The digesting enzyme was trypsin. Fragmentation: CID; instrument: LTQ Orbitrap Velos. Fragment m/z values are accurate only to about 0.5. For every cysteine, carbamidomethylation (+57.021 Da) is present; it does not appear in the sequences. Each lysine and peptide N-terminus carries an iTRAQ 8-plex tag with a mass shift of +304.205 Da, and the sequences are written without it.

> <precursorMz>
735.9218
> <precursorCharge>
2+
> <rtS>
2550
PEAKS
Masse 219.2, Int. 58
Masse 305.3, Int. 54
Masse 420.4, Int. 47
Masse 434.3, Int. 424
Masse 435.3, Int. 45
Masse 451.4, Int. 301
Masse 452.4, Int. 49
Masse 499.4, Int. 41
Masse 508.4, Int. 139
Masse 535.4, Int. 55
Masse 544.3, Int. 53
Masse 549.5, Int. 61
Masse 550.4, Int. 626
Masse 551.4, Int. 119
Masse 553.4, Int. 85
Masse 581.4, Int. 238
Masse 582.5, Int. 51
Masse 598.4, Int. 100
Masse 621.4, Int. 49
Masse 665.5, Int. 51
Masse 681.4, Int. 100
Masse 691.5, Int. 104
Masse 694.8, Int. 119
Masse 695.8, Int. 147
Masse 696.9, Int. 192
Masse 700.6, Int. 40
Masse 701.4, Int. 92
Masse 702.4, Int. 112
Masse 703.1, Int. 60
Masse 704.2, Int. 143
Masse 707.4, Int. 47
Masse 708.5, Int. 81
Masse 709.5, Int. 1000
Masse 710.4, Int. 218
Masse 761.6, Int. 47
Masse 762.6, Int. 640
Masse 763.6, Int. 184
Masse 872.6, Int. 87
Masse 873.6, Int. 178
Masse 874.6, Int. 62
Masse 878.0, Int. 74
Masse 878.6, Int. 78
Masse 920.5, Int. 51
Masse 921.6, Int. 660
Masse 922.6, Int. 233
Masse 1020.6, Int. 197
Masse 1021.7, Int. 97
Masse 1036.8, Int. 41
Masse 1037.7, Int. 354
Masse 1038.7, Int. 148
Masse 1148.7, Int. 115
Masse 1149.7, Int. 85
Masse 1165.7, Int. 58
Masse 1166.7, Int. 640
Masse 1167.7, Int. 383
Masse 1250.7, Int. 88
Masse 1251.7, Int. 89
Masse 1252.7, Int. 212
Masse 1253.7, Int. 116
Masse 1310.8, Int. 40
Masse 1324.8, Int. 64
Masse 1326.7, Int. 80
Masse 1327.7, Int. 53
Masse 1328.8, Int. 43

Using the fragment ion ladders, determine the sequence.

Converting the precursor at m/z 735.9218 (2+) to neutral mass gives 1469.829 Da.

y series from the C-terminal end, starting value H2O + H+ (19.018):
y1 451.4: +432.4 = K(+304.21)
y2 550.4: +99.0 = V
y3 665.5: +115.1 = D
y4 762.6: +97.1 = P
y6 1037.7: +275.1 = perhaps C(+57.02) + D, or F + Q, or M(+15.99) + Q (order unknown)
Difference between MH+ and the last y ion: 433.1 = E with the terminal +304.21

Start at 1.007 (a proton) and follow the b series from the N-terminus:
b1 434.3: +433.3 = E with the terminal +304.21
b2 581.4: +147.1 = F
b3 709.5: +128.1 = Q
b5 921.6: +212.1 = perhaps D + P, or L/I + V (order unknown)
b6 1020.6: +99.0 = V
Subtracting water and the last b ion from MH+: 432.2 = K(+304.21)

EFQPDVK, calculated mass 1469.834 Da, is the peptide that was matched.

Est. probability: 99%
Marked peaks: 451.4 (y(1)), 550.4 (y(2)), 665.5 (y(3)), 762.6 (y(4)), 1037.7 (y(6)), 434.3 (b(1)), 581.4 (b(2)), 709.5 (b(3)), 921.6 (b(5)), 1020.6 (b(6)), 872.6 (y(5)-H2O), 873.6 (y(5)-NH3), 691.5 (b(3)-H2O), 553.4 (a(2)), 681.4 (a(3)), 435.3 (b(1)+i), 452.4 (y(1)+i), 551.4 (y(2)+i), 582.5 (b(2)+i), 710.4 (b(3)+i), 763.6 (y(4)+i), 874.6 (y(5)-NH3+i), 922.6 (b(5)+i), 1021.7 (b(6)+i), 1038.7 (y(6)+i)